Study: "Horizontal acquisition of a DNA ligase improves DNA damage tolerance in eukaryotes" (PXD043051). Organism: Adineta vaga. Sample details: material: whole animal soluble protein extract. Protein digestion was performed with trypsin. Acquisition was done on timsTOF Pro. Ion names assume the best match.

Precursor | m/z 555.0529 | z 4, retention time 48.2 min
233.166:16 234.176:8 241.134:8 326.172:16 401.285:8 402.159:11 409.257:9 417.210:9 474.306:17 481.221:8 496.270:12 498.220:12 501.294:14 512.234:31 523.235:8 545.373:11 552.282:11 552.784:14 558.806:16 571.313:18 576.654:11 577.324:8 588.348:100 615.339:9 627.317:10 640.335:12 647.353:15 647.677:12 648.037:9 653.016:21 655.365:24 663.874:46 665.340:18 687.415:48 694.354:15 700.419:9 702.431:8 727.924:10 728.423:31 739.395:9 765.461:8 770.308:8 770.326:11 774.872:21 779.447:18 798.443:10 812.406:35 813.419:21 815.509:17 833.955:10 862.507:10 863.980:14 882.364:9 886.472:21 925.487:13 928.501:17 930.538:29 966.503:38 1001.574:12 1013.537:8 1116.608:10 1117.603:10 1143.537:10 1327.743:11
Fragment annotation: y5 = 588.348; y6 = 687.415; y12^2 = 663.874; int(PLDAD) = 512.234; y8 = 930.538; y12-17^2 = 655.365; y18^3 = 653.016; y5-17 = 571.313; y4 = 474.306; y7 = 815.509; y17^2 = 928.501; a2 = 233.166; y10^2 = 558.806; int(PLD) = 326.172; y16^2 = 863.980; y9^2 = 501.294; int(PLDADK) = 640.335; y9 = 1001.574; y13^2 = 727.924; y15-17^2 = 798.443; y10 isotope = 1117.603; y10 = 1116.608; y11^2 = 615.339; b19-17^2 = 1013.537
Best candidate: FLTENGTKPLDADKVNSIVR - firm, 99%
Modifications: none
Formula: C97H161N27O32
Calculated mass: 2216.1801 Da
Observed mass: 2216.182 Da